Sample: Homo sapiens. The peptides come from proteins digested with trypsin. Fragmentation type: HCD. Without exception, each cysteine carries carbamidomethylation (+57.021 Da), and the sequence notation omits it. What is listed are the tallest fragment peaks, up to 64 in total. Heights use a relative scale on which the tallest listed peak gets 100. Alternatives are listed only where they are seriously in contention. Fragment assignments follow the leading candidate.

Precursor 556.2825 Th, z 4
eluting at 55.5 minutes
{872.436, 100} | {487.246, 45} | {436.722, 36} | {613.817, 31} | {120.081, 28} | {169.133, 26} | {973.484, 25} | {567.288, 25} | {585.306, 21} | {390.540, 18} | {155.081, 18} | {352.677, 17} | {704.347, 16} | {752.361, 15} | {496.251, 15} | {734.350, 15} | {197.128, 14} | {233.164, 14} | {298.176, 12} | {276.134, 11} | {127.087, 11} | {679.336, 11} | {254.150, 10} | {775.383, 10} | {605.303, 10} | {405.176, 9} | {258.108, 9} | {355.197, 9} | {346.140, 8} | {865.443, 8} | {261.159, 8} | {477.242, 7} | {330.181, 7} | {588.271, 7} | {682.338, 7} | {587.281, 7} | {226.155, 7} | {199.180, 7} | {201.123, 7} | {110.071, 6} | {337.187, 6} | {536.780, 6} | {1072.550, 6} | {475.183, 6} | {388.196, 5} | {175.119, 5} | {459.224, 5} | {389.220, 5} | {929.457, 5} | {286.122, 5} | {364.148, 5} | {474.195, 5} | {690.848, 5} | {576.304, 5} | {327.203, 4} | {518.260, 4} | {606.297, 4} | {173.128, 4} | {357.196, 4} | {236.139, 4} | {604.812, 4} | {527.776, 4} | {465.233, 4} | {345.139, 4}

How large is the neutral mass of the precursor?
2221.101 Da, the result of (m/z minus 1.00728) times 4.

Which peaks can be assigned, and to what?
872.436 y8; 487.246 y9²⁺; 436.722 y8²⁺; 613.817 y12²⁺; 120.081 F immonium; 169.133 int(PV-CO); 973.484 y9; 567.288 y5; 585.306 y11²⁺; 390.540 y11³⁺; 155.081 int(GP); 352.677 y6²⁺; 704.347 y6; 752.361 b6; 496.251 y4; 734.350 b6-H2O; 197.128 int(PV); 233.164 a2; 298.176 int(PVT); 276.134 int(FQ); 127.087 int(GP-CO); 679.336 y13²⁺; 254.150 int(GPV); 775.383 y7; 405.176 int(FQE); 258.108 int(QE); 355.197 int(GPVT); 346.140 int(ESF-H2O); 865.443 b7; 261.159 b2; 588.271 b5-NH3; 587.281 b5-H2O; 201.123 int(VT); 110.071 H immonium; 536.780 y10²⁺; 1072.550 y10; 388.196 y7²⁺; 175.119 y1; 389.220 b3; 286.122 int(MGP); 364.148 int(ESF); 576.304 y11-H2O²⁺; 518.260 b4; 173.128 int(VT-CO); 604.812 y12-H2O²⁺; 527.776 y10-H2O²⁺; 345.139 int(QES)

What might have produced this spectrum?
  IFQESFIMGPVTPAHAGTYR: 99%